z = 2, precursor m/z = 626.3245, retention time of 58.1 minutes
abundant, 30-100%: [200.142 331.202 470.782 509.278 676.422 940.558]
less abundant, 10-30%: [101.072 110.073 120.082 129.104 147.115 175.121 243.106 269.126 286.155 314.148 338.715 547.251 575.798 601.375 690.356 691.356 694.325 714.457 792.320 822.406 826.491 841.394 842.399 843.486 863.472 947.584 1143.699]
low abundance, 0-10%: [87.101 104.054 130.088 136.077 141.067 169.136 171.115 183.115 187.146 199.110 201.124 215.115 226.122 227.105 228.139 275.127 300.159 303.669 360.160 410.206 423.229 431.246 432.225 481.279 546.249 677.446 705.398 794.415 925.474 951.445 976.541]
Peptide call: TPQMFQQLMK
Estimated probability: 80%
Close rivals: none found
Precursor neutral mass: 1250.634 Da
Peak labels: Q immonium = 101.072; M immonium = 104.054; F immonium = 120.082; y1-H2O = 129.104; y1-NH3 = 130.088; y1 = 147.115; a2 = 171.115; b2 = 199.110; y9++ = 575.798; y7 = 925.474

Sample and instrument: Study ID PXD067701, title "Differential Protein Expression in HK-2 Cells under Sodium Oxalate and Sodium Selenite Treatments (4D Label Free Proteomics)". organism=Homo sapiens. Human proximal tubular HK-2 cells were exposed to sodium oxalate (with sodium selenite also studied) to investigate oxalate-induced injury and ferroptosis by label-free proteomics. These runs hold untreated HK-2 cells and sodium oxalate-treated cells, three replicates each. Sample conditions: strain: HK-2; material: cells. Proteolysis was carried out with trypsin. The instrument was Q Exactive, and the fragmentation method was HCD.